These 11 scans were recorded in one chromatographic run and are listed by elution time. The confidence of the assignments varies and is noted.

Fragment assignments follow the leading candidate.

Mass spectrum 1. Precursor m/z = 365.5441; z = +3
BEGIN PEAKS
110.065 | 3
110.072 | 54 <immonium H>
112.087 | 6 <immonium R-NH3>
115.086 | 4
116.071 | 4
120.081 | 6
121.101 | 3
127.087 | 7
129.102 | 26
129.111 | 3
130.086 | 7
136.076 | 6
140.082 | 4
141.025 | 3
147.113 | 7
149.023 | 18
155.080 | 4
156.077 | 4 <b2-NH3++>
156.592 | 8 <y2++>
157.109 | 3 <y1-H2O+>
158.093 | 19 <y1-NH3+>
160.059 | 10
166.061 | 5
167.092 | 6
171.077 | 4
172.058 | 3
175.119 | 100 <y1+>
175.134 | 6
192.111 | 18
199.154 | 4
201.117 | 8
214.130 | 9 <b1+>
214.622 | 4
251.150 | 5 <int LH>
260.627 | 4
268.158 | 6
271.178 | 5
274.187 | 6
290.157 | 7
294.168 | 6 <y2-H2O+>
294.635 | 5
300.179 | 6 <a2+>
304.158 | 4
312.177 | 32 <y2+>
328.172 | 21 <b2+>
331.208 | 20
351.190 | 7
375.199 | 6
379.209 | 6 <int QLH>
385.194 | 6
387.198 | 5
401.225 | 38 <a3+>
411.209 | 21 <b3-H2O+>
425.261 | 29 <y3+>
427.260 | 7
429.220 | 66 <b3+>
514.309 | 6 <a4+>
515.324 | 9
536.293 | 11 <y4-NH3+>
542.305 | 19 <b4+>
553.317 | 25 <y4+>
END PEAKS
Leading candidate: (+57.02)-RNTLQLHR
Confidence in the match: very likely, 85%
Chemical formula: C45H79N19O13 | Backbone bonds with an ion: 7 of 7 | Residues the ladder does not order: none

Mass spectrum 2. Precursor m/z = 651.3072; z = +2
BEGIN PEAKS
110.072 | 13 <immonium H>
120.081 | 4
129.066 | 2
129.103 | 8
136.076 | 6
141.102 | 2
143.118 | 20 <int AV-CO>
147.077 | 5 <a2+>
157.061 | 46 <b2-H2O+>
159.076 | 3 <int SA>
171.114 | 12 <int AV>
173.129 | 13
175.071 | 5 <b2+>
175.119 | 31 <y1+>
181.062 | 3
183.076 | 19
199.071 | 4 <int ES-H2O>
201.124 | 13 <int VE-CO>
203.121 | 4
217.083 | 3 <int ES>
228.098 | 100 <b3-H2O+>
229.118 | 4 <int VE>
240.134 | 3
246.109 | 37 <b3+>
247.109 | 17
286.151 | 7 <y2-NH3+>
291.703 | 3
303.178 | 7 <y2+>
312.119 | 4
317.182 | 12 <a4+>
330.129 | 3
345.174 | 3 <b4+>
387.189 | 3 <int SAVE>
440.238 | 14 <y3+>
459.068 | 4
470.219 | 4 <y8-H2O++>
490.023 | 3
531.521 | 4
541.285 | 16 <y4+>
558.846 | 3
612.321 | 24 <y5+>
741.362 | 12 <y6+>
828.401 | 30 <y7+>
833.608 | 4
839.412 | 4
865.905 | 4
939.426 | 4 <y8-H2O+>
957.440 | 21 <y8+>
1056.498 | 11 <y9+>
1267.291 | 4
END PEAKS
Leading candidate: SSAVESEATHQR
Confidence in the match: near certain, 99%
Chemical formula: C51H84N18O22 | Backbone bonds with an ion: 10 of 11 | Residues the ladder does not order: none

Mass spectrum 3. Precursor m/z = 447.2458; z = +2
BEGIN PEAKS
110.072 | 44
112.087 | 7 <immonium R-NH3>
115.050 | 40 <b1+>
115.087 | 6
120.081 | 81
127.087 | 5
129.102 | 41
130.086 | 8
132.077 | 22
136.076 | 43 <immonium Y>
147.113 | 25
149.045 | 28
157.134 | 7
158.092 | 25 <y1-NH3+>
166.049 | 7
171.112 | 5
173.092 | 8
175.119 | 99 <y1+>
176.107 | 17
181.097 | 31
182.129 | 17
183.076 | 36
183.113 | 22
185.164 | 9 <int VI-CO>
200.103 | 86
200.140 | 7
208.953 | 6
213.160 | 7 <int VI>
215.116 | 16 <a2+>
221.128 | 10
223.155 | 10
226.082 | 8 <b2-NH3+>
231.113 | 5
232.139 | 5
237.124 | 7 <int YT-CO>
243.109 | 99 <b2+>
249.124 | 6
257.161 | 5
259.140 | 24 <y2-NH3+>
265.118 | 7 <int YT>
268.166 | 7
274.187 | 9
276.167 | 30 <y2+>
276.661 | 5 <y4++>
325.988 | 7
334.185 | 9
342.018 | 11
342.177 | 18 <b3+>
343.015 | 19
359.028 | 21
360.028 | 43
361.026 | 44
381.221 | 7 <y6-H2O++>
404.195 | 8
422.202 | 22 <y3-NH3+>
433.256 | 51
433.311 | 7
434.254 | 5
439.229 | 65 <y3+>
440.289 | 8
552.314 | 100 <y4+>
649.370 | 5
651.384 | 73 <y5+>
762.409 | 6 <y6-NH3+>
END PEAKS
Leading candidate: (+43.01)-AQVIYTR
Confidence in the match: very likely, 90%
Chemical formula: C39H64N12O12 | Backbone bonds with an ion: 6 of 6 | Residues the ladder does not order: none

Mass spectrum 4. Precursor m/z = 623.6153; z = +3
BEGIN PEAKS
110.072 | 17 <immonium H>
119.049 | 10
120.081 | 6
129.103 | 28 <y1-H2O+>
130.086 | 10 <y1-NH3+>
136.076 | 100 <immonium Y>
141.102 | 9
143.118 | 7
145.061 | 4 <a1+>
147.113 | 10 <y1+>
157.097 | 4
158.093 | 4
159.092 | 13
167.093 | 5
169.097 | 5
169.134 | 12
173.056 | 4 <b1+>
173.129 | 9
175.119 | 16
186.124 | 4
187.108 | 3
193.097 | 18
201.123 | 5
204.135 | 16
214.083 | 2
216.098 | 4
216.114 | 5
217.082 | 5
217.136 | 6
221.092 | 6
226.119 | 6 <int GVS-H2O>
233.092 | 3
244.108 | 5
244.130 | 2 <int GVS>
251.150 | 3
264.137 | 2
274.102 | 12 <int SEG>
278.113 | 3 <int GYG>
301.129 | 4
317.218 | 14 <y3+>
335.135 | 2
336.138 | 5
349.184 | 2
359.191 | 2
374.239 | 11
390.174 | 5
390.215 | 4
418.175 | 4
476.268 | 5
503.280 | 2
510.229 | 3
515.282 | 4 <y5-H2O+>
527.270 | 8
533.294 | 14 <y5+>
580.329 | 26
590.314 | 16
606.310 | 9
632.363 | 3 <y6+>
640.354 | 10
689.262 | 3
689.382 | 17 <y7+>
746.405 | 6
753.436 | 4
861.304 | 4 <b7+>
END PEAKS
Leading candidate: (+57.02)-DGSYHEDVGYGVSEGLK
Confidence in the match: toss-up, 40%
Alternatives: DGSYH(+57.02)EDVGYGVSEGLK (long shot, 20%); DGSYHED(+57.02)VGYGVSEGLK (long shot, 10%)
The fragments leave the site open.

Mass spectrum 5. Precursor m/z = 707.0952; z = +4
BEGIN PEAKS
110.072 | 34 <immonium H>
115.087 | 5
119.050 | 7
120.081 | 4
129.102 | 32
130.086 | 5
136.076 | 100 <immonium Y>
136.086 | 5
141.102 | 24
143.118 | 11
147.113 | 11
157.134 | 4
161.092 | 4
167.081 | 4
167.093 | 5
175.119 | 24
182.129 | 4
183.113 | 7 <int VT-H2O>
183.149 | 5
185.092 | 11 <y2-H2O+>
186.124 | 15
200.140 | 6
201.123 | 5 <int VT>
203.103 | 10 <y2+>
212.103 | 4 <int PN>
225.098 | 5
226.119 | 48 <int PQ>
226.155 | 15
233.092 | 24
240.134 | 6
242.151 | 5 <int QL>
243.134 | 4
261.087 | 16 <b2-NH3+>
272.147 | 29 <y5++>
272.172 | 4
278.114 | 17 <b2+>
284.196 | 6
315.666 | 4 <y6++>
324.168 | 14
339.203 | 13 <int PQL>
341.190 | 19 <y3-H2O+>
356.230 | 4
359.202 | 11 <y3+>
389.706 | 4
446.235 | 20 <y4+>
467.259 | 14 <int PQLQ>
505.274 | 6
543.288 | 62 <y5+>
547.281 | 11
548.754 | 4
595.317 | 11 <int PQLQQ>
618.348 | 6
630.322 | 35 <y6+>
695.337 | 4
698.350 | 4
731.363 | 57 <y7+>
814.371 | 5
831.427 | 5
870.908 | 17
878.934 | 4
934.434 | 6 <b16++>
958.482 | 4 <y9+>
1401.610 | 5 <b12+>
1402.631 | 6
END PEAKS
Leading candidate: YNSC(+57.02)RPNMALGHPQLQQVTSPSRPS
Confidence in the match: very likely, 90%
Chemical formula: C118H189N39O38S2 | Backbone bonds with an ion: 9 of 24 | Residues the ladder does not order: Y1-N2, S3-H12, P13-Q16, Q17-V18, P24-S25

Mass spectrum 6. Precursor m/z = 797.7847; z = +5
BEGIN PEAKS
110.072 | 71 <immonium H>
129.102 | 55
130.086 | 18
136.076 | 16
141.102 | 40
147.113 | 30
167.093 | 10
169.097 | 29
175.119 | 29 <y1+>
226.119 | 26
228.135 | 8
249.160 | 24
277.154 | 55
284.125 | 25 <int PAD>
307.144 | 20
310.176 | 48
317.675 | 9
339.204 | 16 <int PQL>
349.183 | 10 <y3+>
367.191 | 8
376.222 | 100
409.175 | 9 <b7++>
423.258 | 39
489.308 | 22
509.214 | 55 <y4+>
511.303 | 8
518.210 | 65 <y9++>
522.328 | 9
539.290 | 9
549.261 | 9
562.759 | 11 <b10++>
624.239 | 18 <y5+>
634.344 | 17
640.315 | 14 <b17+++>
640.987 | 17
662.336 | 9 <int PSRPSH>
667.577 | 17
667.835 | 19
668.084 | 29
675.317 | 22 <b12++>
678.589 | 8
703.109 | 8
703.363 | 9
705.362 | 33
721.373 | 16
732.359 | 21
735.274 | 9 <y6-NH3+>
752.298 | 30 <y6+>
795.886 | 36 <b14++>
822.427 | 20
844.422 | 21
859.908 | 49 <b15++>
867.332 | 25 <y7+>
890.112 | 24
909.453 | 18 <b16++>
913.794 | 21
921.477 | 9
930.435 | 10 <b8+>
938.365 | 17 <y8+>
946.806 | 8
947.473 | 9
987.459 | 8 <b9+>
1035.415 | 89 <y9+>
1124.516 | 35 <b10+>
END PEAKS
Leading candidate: SC(+57.02)RPNMALGHPQLQQVTSPSRPSHAVIPADQDC(+57.02)SSR
Confidence in the match: very likely, 90%
Chemical formula: C163H266N56O55S3 | Backbone bonds with an ion: 17 of 35 | Residues the ladder does not order: S1-A7, P11-Q12, L13-Q14, S18-I27

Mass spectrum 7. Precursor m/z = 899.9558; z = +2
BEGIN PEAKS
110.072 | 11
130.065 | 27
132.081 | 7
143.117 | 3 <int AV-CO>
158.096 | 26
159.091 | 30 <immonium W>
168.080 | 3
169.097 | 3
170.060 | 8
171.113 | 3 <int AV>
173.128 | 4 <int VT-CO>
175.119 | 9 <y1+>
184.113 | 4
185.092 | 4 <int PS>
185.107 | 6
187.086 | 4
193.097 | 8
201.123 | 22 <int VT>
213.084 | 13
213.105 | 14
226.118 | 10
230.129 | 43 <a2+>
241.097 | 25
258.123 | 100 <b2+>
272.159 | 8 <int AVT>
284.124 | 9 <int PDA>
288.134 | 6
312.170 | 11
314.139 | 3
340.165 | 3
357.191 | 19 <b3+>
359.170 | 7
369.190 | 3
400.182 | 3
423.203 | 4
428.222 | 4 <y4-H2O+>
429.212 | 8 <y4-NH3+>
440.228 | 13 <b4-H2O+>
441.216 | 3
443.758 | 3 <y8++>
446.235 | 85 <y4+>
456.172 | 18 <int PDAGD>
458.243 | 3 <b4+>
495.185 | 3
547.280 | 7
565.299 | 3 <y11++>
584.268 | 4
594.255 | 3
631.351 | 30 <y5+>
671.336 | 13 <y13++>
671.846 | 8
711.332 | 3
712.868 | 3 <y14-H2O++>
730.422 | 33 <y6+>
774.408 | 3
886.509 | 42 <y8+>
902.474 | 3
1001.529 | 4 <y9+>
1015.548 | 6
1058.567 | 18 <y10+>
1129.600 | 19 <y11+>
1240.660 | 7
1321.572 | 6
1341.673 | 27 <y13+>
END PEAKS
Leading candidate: WAVTPDAGDGVVK(+57.02)PSSR
Confidence in the match: very likely, 90%
Chemical formula: C78H123N23O26 | Backbone bonds with an ion: 11 of 16 | Residues the ladder does not order: W1-A2, P5-D6, G10-V11, P14-S16

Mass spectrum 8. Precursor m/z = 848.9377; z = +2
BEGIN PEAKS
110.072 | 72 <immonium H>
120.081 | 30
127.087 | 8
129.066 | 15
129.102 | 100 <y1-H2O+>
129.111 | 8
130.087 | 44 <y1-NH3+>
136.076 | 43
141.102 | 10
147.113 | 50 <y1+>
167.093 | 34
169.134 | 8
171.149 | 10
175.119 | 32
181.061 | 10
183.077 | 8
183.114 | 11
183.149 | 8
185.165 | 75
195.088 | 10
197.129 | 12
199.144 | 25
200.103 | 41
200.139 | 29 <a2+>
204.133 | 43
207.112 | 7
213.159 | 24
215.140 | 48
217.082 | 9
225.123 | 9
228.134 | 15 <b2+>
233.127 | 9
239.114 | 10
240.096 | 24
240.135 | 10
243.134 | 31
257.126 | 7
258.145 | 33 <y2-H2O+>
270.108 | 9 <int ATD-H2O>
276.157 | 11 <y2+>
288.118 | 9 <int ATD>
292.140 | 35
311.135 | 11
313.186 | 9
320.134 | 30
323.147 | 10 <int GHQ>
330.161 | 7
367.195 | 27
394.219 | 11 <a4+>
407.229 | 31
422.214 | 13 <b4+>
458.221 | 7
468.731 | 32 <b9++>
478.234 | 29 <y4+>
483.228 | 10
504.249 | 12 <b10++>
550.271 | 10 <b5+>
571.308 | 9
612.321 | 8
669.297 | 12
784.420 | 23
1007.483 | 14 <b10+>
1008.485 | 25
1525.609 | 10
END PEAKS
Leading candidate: (+57.02)-GLGHQVATDALVAMEK
Confidence in the match: toss-up, 40%
Alternatives: GLGH(+57.02)QVATDALVAMEK (long shot, 25%)
The fragments leave the site open.

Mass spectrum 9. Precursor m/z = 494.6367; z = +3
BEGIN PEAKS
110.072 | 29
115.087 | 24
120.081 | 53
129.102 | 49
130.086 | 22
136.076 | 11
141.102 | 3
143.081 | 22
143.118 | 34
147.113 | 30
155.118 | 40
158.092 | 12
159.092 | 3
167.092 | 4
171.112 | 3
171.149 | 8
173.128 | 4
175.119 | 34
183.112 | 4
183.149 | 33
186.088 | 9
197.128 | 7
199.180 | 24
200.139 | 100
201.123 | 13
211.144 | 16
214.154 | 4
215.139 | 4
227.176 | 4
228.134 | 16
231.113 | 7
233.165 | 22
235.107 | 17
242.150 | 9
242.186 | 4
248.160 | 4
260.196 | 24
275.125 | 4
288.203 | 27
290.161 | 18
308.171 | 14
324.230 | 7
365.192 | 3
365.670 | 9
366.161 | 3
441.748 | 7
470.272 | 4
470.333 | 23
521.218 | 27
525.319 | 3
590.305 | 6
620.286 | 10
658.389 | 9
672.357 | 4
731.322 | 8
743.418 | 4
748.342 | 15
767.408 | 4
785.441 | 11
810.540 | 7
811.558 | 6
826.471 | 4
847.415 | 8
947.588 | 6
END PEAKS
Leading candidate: no peptide assigned

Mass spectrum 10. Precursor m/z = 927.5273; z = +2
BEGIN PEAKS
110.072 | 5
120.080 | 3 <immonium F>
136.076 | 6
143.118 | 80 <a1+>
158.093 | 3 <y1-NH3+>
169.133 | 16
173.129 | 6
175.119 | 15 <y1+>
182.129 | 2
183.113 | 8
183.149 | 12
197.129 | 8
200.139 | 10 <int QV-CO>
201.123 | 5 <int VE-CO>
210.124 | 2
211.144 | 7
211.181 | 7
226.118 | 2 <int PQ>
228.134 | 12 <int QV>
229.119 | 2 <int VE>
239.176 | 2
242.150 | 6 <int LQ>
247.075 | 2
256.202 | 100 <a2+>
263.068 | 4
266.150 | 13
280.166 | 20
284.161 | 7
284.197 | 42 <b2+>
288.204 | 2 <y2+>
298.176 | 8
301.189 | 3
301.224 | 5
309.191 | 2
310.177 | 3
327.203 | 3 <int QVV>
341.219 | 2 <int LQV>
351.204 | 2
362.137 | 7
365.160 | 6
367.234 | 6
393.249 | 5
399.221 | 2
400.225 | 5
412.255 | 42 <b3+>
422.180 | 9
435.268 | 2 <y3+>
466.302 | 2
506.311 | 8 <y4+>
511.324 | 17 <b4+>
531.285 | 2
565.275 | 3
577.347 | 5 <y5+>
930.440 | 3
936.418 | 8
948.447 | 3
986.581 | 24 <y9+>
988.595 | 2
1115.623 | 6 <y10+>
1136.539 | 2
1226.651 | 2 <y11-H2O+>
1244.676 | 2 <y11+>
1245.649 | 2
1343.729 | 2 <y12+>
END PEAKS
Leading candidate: (+57.02)-LLQVVEEPQALAAFLR
Confidence in the match: likely, 75%

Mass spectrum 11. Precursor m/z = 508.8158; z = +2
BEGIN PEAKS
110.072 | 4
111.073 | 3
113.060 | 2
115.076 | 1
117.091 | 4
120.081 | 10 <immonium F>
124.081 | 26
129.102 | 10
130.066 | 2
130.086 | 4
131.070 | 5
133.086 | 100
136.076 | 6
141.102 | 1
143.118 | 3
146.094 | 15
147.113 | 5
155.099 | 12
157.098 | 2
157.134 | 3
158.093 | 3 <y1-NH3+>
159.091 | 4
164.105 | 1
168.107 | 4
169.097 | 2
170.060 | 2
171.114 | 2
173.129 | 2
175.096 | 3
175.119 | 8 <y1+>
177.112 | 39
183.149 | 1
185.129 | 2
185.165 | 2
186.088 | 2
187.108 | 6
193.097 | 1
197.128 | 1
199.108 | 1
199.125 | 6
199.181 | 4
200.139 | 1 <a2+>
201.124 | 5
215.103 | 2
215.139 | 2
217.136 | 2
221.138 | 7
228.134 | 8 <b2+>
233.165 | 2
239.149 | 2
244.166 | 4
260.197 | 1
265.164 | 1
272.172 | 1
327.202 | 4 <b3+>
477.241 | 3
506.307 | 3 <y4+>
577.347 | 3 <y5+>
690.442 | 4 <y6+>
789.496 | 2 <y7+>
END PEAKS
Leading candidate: (+43.01)-AIVLAAIFR
Confidence in the match: toss-up, 40%

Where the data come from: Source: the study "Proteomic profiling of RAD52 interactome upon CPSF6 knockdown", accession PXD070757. The specimen is from Homo sapiens. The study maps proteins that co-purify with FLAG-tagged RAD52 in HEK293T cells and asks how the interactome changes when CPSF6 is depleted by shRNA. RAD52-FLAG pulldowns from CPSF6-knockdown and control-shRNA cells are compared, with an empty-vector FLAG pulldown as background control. Recorded for this sample: strain: HEK293T; material: cells; treatment: RAD52-FLAG bait; extract: anti-FLAG immunoprecipitation. For digestion, trypsin was used. Fragmentation: HCD; instrument: Q Exactive.